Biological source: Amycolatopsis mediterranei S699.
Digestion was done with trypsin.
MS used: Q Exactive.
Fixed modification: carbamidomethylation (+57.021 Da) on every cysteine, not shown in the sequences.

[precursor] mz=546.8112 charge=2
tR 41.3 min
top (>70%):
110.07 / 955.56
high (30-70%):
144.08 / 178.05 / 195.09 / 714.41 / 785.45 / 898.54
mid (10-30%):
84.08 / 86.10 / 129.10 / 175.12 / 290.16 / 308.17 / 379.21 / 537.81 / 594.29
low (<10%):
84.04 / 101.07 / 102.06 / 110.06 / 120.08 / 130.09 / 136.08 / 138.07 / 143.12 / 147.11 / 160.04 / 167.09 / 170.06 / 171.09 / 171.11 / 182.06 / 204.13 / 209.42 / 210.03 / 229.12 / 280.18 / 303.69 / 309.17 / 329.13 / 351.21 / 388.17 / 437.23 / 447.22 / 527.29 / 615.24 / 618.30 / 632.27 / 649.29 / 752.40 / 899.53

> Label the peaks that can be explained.
- 175.12: y1 +R
- 714.41: y6
- 785.45: y7 +A
- 898.54: y8 +I
- 955.56: y9 +G
- 195.09: b2 +HG
- 308.17: b3 +I
- 379.21: b4 +A
- 290.16: b3-H2O
- 167.09: a2
- 280.18: a3
- 351.21: a4
- 537.81: precursor-H2O^2
- 143.12: GI-CO internal
- 171.11: GI internal
- 229.12: VE internal
- 84.04: imm. E-H2O
- 86.10: imm. L/I
- 102.06: imm. E
- 110.07: imm. H

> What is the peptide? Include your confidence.
1. HGIAPTLVER, probability 99%

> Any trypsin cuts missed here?
Zero missed sites.

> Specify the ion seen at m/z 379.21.
The annotation at m/z 379.21 is b4, which stands for the first 4 residues (HGIA), charge 1+.

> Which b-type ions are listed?
b2, b3 and b4.

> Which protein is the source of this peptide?
FAD-dependent oxidoreductase (RAM_27735, A0A9R0UAN8), residues 27 to 36.